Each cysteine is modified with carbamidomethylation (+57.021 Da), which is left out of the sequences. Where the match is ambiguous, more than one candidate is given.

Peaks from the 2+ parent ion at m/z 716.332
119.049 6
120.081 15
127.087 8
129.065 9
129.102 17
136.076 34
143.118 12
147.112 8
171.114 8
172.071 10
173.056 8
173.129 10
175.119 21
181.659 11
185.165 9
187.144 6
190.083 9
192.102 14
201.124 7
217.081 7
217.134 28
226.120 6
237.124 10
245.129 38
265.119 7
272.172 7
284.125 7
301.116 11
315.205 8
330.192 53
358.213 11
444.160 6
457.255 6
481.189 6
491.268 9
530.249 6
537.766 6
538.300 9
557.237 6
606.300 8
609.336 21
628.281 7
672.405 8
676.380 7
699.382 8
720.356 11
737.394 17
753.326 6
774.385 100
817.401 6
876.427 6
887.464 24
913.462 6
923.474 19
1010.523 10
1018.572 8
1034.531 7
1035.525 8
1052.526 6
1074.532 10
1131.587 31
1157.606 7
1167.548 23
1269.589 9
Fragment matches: 175.119 is y1+ +R, 538.300 is y4+ +YVT, 609.336 is y5+ +A, 737.394 is y6+ +Q, 923.474 is y7+ +W, 1052.526 is y8+ +E, 1167.548 is y9+ +D, 265.119 is b2+ +YT, 358.213 is y3-NH3+, 237.124 is a2+, 136.076 is immonium Y
Ranking:
#1 YTDEWQAYVTR 99%
Modified residues: none
Theoretical neutral mass: 1430.6466 Da
Share of listed intensity explained: 21%
Backbone bonds with an ion: 7 of 10
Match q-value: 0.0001
Protein: Isoleucine--tRNA ligase (ileS, P9WFV3)
Taxon: Mycobacterium tuberculosis
Observed mass: 1430.649 Da
Order not shown by the fragments: Y1-T2, Y8-T10
Probably co-isolated: DGQPFIPADCLAK, charge 2, m/z 716.35; its peaks: 147.112 is y1+, 173.056 is b2+, 301.116 is b3+, 491.268 is y4+, 774.385 is y7+, 887.464 is y8+, 1034.531 is y9+, 1131.587 is y10+

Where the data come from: The sample was taken from Mycobacterium tuberculosis H37Rv. Peptides were generated by digestion with trypsin. What were the spectra measured on? Orbitrap Eclipse.